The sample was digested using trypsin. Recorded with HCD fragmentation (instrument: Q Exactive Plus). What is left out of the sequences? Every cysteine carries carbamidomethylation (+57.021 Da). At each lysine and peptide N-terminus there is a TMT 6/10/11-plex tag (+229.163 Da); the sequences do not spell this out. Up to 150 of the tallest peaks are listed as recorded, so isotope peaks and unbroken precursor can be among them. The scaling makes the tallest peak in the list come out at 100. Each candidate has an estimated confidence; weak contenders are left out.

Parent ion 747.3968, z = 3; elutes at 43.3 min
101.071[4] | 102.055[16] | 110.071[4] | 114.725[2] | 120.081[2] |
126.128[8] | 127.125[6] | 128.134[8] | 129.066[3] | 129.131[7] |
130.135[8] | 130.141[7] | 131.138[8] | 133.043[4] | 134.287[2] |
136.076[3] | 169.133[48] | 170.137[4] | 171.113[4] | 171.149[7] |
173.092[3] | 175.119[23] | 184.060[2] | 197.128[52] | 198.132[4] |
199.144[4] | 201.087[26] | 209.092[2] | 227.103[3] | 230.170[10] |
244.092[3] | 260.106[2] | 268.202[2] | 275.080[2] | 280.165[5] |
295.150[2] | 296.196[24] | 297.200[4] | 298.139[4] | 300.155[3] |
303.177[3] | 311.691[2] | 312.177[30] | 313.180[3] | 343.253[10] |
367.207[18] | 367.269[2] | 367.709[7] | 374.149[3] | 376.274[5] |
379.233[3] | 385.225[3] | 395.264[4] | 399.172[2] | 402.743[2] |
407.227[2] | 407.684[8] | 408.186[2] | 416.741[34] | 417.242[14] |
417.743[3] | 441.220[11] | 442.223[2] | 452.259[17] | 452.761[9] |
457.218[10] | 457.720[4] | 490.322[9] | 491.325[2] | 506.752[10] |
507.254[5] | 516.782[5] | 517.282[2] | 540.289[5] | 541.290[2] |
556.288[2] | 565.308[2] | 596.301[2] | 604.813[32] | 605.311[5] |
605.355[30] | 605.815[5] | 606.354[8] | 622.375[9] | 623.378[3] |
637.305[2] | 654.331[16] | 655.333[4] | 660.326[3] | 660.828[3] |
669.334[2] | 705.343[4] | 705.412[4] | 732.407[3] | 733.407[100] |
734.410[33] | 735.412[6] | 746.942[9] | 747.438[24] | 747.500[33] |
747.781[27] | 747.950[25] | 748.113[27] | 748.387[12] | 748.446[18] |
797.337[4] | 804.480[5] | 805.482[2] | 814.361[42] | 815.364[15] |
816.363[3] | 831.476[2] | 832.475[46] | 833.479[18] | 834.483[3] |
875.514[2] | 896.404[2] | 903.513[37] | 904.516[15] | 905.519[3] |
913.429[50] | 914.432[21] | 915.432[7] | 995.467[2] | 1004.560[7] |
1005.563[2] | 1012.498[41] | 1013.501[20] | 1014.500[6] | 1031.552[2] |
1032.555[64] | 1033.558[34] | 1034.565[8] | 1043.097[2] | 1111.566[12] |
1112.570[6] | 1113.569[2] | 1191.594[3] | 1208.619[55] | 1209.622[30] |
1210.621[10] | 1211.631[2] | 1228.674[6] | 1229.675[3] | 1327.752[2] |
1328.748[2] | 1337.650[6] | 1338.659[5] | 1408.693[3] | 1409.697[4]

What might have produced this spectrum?
LFDQVAEPVVVCNVEHR (0.99)

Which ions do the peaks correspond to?
101.071 [immonium Q] | 102.055 [immonium E] | 110.071 [immonium H] | 120.081 [immonium F] | 126.128 [reporter] | 127.125 [reporter] | 128.134 [reporter] | 129.131 [reporter] | 130.135 [reporter] | 130.141 [reporter] | 131.138 [reporter] | 133.043 [immonium C(cam)] | 169.133 [int. PV-CO] | 170.137 [int. PV-CO isotope] | 171.113 [int. VA] | 171.149 [int. VV-CO] | 173.092 [int. AE-CO] | 175.119 [y1] | 197.128 [int. PV] | 198.132 [int. PV isotope] | 199.144 [int. VV] | 201.087 [int. AE] | 209.092 [int. EP-H2O] | 227.103 [int. EP] | 230.170 [intact tag] | 244.092 [int. DQ] | 260.106 [int. VC] | 275.080 [int. CN] | 295.150 [y2-NH3] | 296.196 [int. PVV] | 297.200 [int. PVV isotope] | 298.139 [int. AEP] | 300.155 [int. VAE] | 312.177 [y2] | 313.180 [y2 isotope] | 343.253 [b1] | 374.149 [int. VCN] | 395.264 [int. PVVV] | 399.172 [y6-NH3²⁺] | 407.684 [y6²⁺] | 408.186 [y6²⁺ isotope] | 441.220 [y3] | 442.223 [y3 isotope] | 457.218 [y7²⁺] | 457.720 [y7²⁺ isotope] | 490.322 [b2] | 491.325 [b2 isotope] | 506.752 [y8²⁺] | 507.254 [y8²⁺ isotope] | 540.289 [y4] | 541.290 [y4 isotope] | 556.288 [y9²⁺] | 596.301 [y10-NH3²⁺] | 604.813 [y10²⁺] | 605.311 [y10²⁺ isotope] | 605.815 [y10²⁺ 2nd isotope] | 637.305 [y5-NH3] | 654.331 [y5] | 655.333 [y5 isotope] | 660.326 [y11-H2O²⁺] | 660.828 [y11-H2O²⁺ isotope] | 669.334 [y11²⁺] | 705.412 [a4] | 733.407 [b4] | 734.410 [b4 isotope] | 735.412 [b4 2nd isotope] | 797.337 [y6-NH3] | 804.480 [a5] | 805.482 [a5 isotope] | 814.361 [y6] | 815.364 [y6 isotope] | 816.363 [y6 2nd isotope] | 832.475 [b5] | 833.479 [b5 isotope] | 834.483 [b5 2nd isotope] | 875.514 [a6] | 896.404 [y7-NH3] | 903.513 [b6] | 904.516 [b6 isotope] | 905.519 [b6 2nd isotope] | 913.429 [y7] | 914.432 [y7 isotope] | 915.432 [y7 2nd isotope] | 995.467 [y8-NH3] | 1004.560 [a7] | 1005.563 [a7 isotope] | 1012.498 [y8] | 1013.501 [y8 isotope] | 1014.500 [y8 2nd isotope] | 1032.555 [b7] | 1033.558 [b7 isotope] | 1034.565 [b7 2nd isotope] | 1111.566 [y9] | 1112.570 [y9 isotope] | 1113.569 [y9 2nd isotope] | 1191.594 [y10-NH3] | 1208.619 [y10] | 1209.622 [y10 isotope] | 1210.621 [y10 2nd isotope] | 1211.631 [y10 3rd isotope] | 1228.674 [b9] | 1229.675 [b9 isotope] | 1327.752 [b10] | 1328.748 [b10 isotope] | 1337.650 [y11] | 1338.659 [y11 isotope] | 1408.693 [y12] | 1409.697 [y12 isotope]

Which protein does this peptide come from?
mannose-1-phosphate guanylyltransferase (E8L03_12975, A0ABX6NGU3), residues 46 to 62 (not unique: other genes encoding it, 1).

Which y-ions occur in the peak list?
y1, y2, y3, y4, y5, y6, y7, y8, y9, y10, y11 and y12.

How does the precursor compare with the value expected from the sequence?
The theoretical m/z is 747.3947, which gives an error of +2.8 ppm.